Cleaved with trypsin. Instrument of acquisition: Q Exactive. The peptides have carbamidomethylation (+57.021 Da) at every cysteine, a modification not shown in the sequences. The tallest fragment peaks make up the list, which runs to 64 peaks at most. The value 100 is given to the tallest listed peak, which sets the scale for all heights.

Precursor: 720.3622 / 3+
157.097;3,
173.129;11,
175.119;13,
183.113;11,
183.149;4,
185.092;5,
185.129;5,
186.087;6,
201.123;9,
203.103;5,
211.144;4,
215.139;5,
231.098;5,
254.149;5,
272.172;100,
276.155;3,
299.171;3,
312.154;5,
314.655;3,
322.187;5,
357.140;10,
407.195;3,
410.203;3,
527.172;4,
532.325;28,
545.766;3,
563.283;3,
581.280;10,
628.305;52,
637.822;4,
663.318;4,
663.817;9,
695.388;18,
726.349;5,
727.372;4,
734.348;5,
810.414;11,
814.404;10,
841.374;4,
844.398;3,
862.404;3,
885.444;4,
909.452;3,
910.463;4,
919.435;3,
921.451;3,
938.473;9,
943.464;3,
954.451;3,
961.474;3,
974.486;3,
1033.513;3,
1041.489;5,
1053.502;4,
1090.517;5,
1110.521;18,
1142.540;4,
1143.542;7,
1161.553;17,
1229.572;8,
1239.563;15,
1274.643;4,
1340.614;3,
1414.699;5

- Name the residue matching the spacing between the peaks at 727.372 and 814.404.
  Measured gap 87.032 versus residue mass 87.032: a match to serine (S).

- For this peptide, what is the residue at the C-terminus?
  Arginine (R).

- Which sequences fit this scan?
  ELGQPHAEVEALASVPSGDPR
Probability correct: 99%
Could also be: none close

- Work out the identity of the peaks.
  272.172 y2 | 628.305 y6 | 1161.553 b11 | 175.119 y1 | 581.280 b11++ | 357.140 internal PSGD | 814.404 y8 | 1143.542 b11-H2O | 186.087 internal GQ | 215.139 a2 | 185.092 internal PS | 185.129 internal AL | 1414.699 b14-H2O | 1090.517 b10 | 637.822 b12++ | 727.372 y7 | 885.444 y9 | 1274.643 b12 | 961.474 b9 | 299.171 internal LGQ | 844.398 b8-H2O | 545.766 b10++ | 157.097 internal PS-CO | 314.655 y6++ | 943.464 b9-H2O | 862.404 b8 | 410.203 b4-H2O

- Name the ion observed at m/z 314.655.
  Ion: y6++. m/z: 314.655. Corresponds to the last 6 residues (PSGDPR), charge 2+.

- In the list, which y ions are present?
  y1, y2, y6, y7, y8 and y9.

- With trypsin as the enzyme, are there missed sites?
  None present.

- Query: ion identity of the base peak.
  The peak at m/z 272.172 is the ion y2, which here means the last 2 residues (PR), charge 1+.